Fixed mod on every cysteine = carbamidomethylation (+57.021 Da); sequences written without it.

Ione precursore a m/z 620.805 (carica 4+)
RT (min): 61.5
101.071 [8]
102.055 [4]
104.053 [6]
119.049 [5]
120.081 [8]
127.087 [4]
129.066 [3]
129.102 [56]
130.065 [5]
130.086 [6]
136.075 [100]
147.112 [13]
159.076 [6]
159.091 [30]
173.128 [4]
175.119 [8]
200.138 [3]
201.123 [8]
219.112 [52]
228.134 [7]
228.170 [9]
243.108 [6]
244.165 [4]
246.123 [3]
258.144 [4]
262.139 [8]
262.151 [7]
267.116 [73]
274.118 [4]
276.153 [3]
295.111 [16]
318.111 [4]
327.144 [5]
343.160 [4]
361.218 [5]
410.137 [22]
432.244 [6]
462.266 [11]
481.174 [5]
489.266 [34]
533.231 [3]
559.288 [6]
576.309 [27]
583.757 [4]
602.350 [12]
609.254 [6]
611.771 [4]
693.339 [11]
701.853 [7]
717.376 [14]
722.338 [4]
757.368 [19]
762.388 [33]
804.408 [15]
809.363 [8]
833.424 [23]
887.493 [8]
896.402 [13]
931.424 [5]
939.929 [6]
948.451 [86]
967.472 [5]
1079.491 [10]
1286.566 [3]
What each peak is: y1 +K 147.112 | y2 +D 262.139 | y4 +GL 432.244 | y5 +G 489.266 | y6 +I 602.350 | y7 +D 717.376 | y8 +S 804.408 | y9 +Y 967.472 | b2 +VK 228.170 | b5 +AME 559.288 | b12++ 693.339 | b13++ +Q 757.368 | b16++ +YSD 939.929 | y1-H2O 129.102 | y1-NH3 130.086 | b16-NH3++ 931.424 | int. IGG 228.134 | int. DIGG 343.160 | imm Q 101.071 | imm E 102.055 | imm M 104.053 | imm Y 136.075
Peptide call: VKAMEVDERPTEQYSDIGGLDK
How sure: almost certain, 99%
Elemental formula: C105H170N28O39S | Backbone bonds with an ion: 11 of 21 | From protein: 26S proteasome regulatory subunit 6A (PSMC3, P17980) | Protein's organism: Homo sapiens | Measured neutral mass: 2479.191 Da

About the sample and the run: Organism of origin: Homo sapiens. Experimental condition: method: strong cation exchange fractionation; extract: strong cation exchange peptide fraction; fraction: SCX fraction 5. Proteins were subjected to digestion with trypsin. Note that fragmentation was by HCD.